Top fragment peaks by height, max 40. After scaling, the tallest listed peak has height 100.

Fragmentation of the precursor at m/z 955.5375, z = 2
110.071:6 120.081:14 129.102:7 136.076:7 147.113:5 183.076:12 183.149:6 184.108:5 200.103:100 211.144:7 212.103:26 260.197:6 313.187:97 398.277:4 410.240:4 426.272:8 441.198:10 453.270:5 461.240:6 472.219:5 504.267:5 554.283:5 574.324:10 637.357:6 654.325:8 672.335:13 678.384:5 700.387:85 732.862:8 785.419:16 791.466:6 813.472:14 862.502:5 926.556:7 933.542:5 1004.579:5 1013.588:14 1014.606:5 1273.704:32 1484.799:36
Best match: AQLLPNPYSLIPVEDLK (near certain)
Explained intensity: 84%; Backbone bonds with an ion: 11 of 16; Measured neutral mass: 1909.060 Da; Residues whose order the peaks leave open: A1-Q2, P5-N6, P7-Y8, P12-V13, E14-D15
Peak annotations: 200.10 (b2), 313.19 (b3), 700.39 (y6), 1484.80 (y13), 1273.70 (y11), 212.10 (internal PN), 1013.59 (y9), 813.47 (y7), 672.34 (internal PNPYSL), 183.08 (b2-NH3), 574.32 (internal PYSLI), 441.20 (internal PVED), 426.27 (b4), 136.08 (Y immonium), 926.56 (y8), 129.10 (y1-H2O), 211.14 (internal LP), 461.24 (internal PYSL), 183.15 (internal LP-CO), 260.20 (y2), 554.28 (internal PVEDL), 147.11 (y1), 504.27 (y4), 472.22 (internal PNPY), 184.11 (internal PN-CO), 398.28 (a4)

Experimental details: The proteins had been digested by trypsin. Instrument: Orbitrap Exploris 480; fragmentation: HCD.